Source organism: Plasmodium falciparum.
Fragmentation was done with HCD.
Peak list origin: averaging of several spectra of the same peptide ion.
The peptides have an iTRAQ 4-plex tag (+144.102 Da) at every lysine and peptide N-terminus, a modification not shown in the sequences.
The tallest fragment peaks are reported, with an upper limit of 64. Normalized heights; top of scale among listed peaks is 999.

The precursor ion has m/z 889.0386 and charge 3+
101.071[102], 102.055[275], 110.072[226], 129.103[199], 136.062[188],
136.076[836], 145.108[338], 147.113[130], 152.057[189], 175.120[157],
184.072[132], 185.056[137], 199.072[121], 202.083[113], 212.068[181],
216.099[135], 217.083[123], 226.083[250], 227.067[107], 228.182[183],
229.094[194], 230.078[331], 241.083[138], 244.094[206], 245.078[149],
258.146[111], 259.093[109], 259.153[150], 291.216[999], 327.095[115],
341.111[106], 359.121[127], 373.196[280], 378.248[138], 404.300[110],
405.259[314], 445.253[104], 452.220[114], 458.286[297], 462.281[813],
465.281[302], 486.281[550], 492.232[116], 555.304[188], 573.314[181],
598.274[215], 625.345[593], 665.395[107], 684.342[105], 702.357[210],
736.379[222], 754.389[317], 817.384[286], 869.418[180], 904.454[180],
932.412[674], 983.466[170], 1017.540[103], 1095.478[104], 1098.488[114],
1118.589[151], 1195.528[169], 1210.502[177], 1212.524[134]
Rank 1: NNLSEDDYDNENDNDEYGNK
Est. probability: 0.99
Close rivals: none close
Chemical formula: C102[13C]6H157N29[15N]2O48 | Calculated mass: 2664.0939 Da | Matched intensity: 72% | Order not shown by the fragments: N10-E11
Fragment ions:
291.216,y1
136.076,immonium Y
462.281,y3
932.412,b7
625.345,y4
486.281,b3
145.108,cleaved tag
230.078,int DN
754.389,y5
405.259,y2
458.286,a3
817.384,b6
373.196,b2
102.055,immonium E
226.083,int NE-H2O
736.379,y5-H2O
702.357,b5
244.094,int NE
555.304,b4-H2O
573.314,b4
869.418,y6
1210.502,b9
983.466,y7
259.153,b1
245.078,int ED
216.099,int NE-CO
1212.524,y9
359.121,int DNE
217.083,int SE
199.072,int SE-H2O
492.232,y7++
1098.488,y8
202.083,int DN-CO
227.067,int ED-H2O
341.111,int DNE-H2O
684.342,b5-H2O
445.253,y3-NH3
1095.478,b8